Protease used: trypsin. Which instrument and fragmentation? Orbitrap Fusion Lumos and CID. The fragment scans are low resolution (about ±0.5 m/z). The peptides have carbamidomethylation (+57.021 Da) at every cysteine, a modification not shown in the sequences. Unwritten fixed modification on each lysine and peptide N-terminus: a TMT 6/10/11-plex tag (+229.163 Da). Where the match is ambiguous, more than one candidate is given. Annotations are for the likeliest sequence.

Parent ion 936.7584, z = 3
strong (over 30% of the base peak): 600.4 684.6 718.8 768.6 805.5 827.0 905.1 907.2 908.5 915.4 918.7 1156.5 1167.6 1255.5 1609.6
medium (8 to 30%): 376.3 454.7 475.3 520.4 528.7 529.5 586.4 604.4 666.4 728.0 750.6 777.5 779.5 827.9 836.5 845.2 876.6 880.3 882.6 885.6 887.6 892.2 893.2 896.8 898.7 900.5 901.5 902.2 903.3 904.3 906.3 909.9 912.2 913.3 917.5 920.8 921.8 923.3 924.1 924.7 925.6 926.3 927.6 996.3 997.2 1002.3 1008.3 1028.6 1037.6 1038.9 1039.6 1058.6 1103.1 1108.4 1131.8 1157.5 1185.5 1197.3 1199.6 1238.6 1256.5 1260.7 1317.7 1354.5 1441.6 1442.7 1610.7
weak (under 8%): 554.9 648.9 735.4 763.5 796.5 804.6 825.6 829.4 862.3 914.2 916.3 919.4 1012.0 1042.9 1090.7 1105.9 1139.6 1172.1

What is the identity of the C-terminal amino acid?
That is arginine (R).

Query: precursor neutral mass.
2807.253 Da. Working: subtract the proton mass 1.00728 from the m/z, then multiply by 3.

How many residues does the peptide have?
Number of residues: 21.

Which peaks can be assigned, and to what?
475.3: y3 | 604.4: y4 | 735.4: y5 | 836.5: y6 | 996.3: y7 | 1156.5: y8 | 1255.5: y9 | 1354.5: y10 | 1441.6: y11 | 1609.6: y13 | 805.5: y13++ | 885.6: y14++ | 529.5: b3 | 666.4: b4 | 779.5: b5 | 908.5: b6 | 454.7: b6++ | 1039.6: b7 | 520.4: b7++ | 1199.6: b8 | 600.4: b8++ | 648.9: b9++ | 684.6: b10++ | 728.0: b11++ | 777.5: b12++ | 827.0: b13++ | 907.2: b14++ | 1037.6: b16++ | 1103.1: b17++ | 1167.6: b18++ | 1260.7: b19++ | 1317.7: b20++ | 796.5: y13-H2O++ | 718.8: b11-H2O++ | 768.6: b12-H2O++ | 1028.6: b16-H2O++ | 997.2: y7 isotope | 1157.5: y8 isotope | 1256.5: y9 isotope | 1442.7: y11 isotope | 1610.7: y13 isotope

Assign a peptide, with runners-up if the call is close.
VAEHLEMCPASVVCCTMEWNR 99%

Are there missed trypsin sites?
None.

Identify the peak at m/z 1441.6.
m/z 1441.6 is due to y11, that is, the last 11 residues (SVVCCTMEWNR), charge 1+.

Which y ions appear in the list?
y3, y4, y5, y6, y7, y8, y9, y10, y11, y13 and y14.

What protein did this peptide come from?
F-box only protein 30 (FBXO30, Q8TB52), residues 76 to 96.